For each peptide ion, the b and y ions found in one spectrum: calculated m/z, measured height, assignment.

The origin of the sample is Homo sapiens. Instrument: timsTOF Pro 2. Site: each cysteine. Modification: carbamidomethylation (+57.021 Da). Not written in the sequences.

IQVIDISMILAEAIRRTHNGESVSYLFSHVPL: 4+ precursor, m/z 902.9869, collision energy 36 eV
mz = 229.155; h = 455; label = y2+
mz = 242.150; h = 1000; label = b2+
mz = 341.218; h = 586; label = b3+
mz = 454.302; h = 340; label = b4+
mz = 569.329; h = 217; label = b5+
mz = 699.382; h = 365; label = y6+
mz = 975.530; h = 246; label = y8+
mz = 1062.562; h = 188; label = y9+

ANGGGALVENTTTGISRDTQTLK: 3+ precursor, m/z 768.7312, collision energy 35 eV
mz = 361.245; h = 558; label = y3+
mz = 541.273; h = 638; label = b7+
mz = 711.383; h = 630; label = y13++
mz = 768.405; h = 551; label = y14++
mz = 769.384; h = 449; label = b9+
mz = 832.926; h = 1000; label = y15++
mz = 861.479; h = 507; label = y7+
mz = 882.460; h = 812; label = y16++
mz = 939.002; h = 659; label = y17++
mz = 1060.053; h = 167; label = y21++

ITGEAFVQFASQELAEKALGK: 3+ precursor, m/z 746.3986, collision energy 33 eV
mz = 215.139; h = 161; label = b2+
mz = 317.218; h = 263; label = y3+
mz = 388.255; h = 193; label = y4+
mz = 401.203; h = 260; label = b4+
mz = 472.240; h = 234; label = b5+
mz = 587.327; h = 712; label = y11++
mz = 619.309; h = 237; label = b6+
mz = 622.846; h = 307; label = y12++
mz = 696.380; h = 323; label = y13++
mz = 716.430; h = 123; label = y7+
mz = 718.377; h = 199; label = b7+
mz = 760.409; h = 275; label = y14++
mz = 809.944; h = 383; label = y15++
mz = 829.514; h = 215; label = y8+
mz = 846.436; h = 459; label = b8+
mz = 883.478; h = 516; label = y16++
mz = 918.996; h = 184; label = y17++
mz = 958.557; h = 127; label = y9+
mz = 993.504; h = 168; label = b9+
mz = 1012.028; h = 1000; label = y19++
mz = 1062.552; h = 240; label = y20++
mz = 1064.541; h = 247; label = b10+
mz = 1173.647; h = 244; label = y11+
mz = 1519.812; h = 28; label = y14+

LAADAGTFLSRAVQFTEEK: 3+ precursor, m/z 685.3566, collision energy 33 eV
mz = 256.166; h = 315; label = b3+
mz = 276.155; h = 154; label = y2+
mz = 371.193; h = 191; label = b4+
mz = 405.198; h = 322; label = y3+
mz = 499.251; h = 158; label = b6+
mz = 506.246; h = 299; label = y4+
mz = 552.296; h = 584; label = b11++
mz = 587.814; h = 158; label = b12++
mz = 597.809; h = 329; label = y10++
mz = 600.299; h = 255; label = b7+
mz = 637.349; h = 285; label = b13++
mz = 653.314; h = 178; label = y5+
mz = 654.351; h = 507; label = y11++
mz = 727.886; h = 255; label = y12++
mz = 747.367; h = 195; label = b8+
mz = 781.373; h = 356; label = y6+
mz = 806.920; h = 429; label = y14++
mz = 842.439; h = 607; label = y15++
mz = 880.441; h = 228; label = y7+
mz = 899.952; h = 1000; label = y16++
mz = 935.471; h = 658; label = y17++
mz = 970.989; h = 513; label = y18++
mz = 1103.584; h = 134; label = b11+
mz = 1174.621; h = 352; label = b12+
mz = 1194.611; h = 265; label = y10+
mz = 1555.812; h = 221; label = y13+
mz = 1612.833; h = 232; label = y14+

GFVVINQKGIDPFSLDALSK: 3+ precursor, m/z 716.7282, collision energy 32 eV
mz = 304.166; h = 400; label = b3+
mz = 403.234; h = 743; label = b4+
mz = 418.266; h = 526; label = y4+
mz = 489.269; h = 766; label = y9++
mz = 516.318; h = 434; label = b5+
mz = 533.293; h = 211; label = y5+
mz = 546.782; h = 486; label = y10++
mz = 603.324; h = 1000; label = y11++
mz = 646.377; h = 480; label = y6+
mz = 695.882; h = 543; label = y13++
mz = 733.409; h = 486; label = y7+
mz = 751.904; h = 560; label = b14++
mz = 759.912; h = 686; label = y14++
mz = 816.933; h = 480; label = y15++
mz = 873.475; h = 971; label = y16++
mz = 880.477; h = 354; label = y8+
mz = 886.515; h = 326; label = b8+
mz = 923.009; h = 994; label = y17++
mz = 943.536; h = 251; label = b9+
mz = 972.544; h = 297; label = y18++
mz = 977.530; h = 766; label = y9+
mz = 1056.620; h = 394; label = b10+
mz = 1092.557; h = 183; label = y10+
mz = 1171.647; h = 120; label = b11+
mz = 1262.663; h = 303; label = y12+

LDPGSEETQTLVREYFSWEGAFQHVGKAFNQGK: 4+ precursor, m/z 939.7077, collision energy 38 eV
mz = 229.118; h = 851; label = b2+
mz = 470.225; h = 261; label = b5+
mz = 593.304; h = 896; label = y5+
mz = 599.267; h = 709; label = b6+
mz = 680.860; h = 620; label = y12++
mz = 728.310; h = 410; label = b7+
mz = 744.889; h = 179; label = y14++
mz = 829.357; h = 239; label = b8+
mz = 849.458; h = 873; label = y8+
mz = 945.966; h = 1000; label = y17++
mz = 976.965; h = 575; label = b17++
mz = 1019.500; h = 702; label = y18++
mz = 1070.005; h = 828; label = b18++
mz = 1134.526; h = 575; label = b19++
mz = 1165.553; h = 328; label = y20++
mz = 1171.548; h = 731; label = b11+
mz = 1243.604; h = 739; label = y21++
mz = 1293.138; h = 746; label = y22++
mz = 1336.119; h = 373; label = b23++

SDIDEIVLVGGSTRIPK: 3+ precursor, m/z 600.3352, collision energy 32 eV
mz = 244.166; h = 35; label = y2+
mz = 316.150; h = 226; label = b3+
mz = 431.177; h = 317; label = b4+
mz = 457.775; h = 376; label = y9++
mz = 513.351; h = 307; label = y4+
mz = 514.317; h = 216; label = y10++
mz = 560.220; h = 345; label = b5+
mz = 563.851; h = 1000; label = y11++
mz = 614.398; h = 328; label = y5+
mz = 620.393; h = 453; label = y12++
mz = 673.304; h = 240; label = b6+
mz = 684.914; h = 530; label = y13++
mz = 701.430; h = 192; label = y6+
mz = 742.428; h = 418; label = y14++
mz = 758.452; h = 317; label = y7+
mz = 772.372; h = 216; label = b7+
mz = 798.970; h = 293; label = y15++
mz = 815.473; h = 958; label = y8+
mz = 856.483; h = 251; label = y16++
mz = 885.456; h = 261; label = b8+
mz = 914.542; h = 192; label = y9+
mz = 1027.626; h = 265; label = y10+
mz = 1126.694; h = 160; label = y11+

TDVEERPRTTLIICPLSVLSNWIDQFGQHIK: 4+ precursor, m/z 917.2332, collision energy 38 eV
mz = 397.256; h = 331; label = y3+
mz = 525.314; h = 260; label = y4+
mz = 543.291; h = 302; label = y9++
mz = 574.235; h = 681; label = b5+
mz = 706.381; h = 799; label = b12++
mz = 730.337; h = 53; label = b6+
mz = 736.868; h = 473; label = y12++
mz = 842.938; h = 1000; label = b14++
mz = 972.490; h = 373; label = y8+
mz = 1041.057; h = 243; label = b18++
mz = 1084.538; h = 533; label = b9+
mz = 1097.599; h = 479; label = b19++
mz = 1198.136; h = 746; label = b21++
mz = 1271.653; h = 272; label = y10+